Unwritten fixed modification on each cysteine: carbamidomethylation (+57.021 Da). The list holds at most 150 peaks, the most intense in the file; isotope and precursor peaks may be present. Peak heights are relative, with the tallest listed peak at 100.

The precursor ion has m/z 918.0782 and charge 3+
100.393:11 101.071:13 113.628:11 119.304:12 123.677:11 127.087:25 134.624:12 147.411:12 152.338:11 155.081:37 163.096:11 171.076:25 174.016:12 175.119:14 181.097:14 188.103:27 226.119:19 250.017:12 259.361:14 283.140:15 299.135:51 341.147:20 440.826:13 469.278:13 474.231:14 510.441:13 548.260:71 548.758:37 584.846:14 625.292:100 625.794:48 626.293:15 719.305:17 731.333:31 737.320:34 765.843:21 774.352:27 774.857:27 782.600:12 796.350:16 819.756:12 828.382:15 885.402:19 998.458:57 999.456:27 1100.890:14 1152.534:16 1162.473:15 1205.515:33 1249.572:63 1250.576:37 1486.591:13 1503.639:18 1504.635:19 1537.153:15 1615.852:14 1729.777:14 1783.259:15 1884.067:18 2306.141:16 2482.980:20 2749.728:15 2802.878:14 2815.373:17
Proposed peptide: GPQGPDGQPGADGAP[Oxidation]GQPGPP[Oxidation]GPP[Oxidation]GSP[Oxidation]GER (prob. 40%)
Fragment assignments:
y13++ 625.29
y11++ 548.26
y13 1249.57
y10 998.46
internal P[Oxidation]GQ 299.14
y13++ isotope 625.79
y13 isotope 1250.58
b2 155.08
y11++ isotope 548.76
b8 737.32
b14 1205.52
y7 731.33
y16++ isotope 774.86
y10 isotope 999.46
y16++ 774.35
internal P[Oxidation]G 171.08
a2 127.09
y16-NH3++ 765.84
internal PGAD 341.15
b17 isotope 1504.64
y9 885.40
internal PQ 226.12
b17 1503.64
b8-H2O 719.31
y12 1152.53
y8 828.38
y13++ 2nd isotope 626.29
b3 283.14
y4 474.23
y3++ 181.10
y1 175.12
b17-NH3 1486.59
imm(Q) 101.07

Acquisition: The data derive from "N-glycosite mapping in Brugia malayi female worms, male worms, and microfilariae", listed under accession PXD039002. Species sampled: Brugia malayi. The sample: material: whole worms; time: adult male; treatment: PNGase F deglycosylation in 18O water; extract: total tryptic peptides (no enrichment). Proteins were subjected to digestion with trypsin. Tandem mass spectra were obtained on Q Exactive.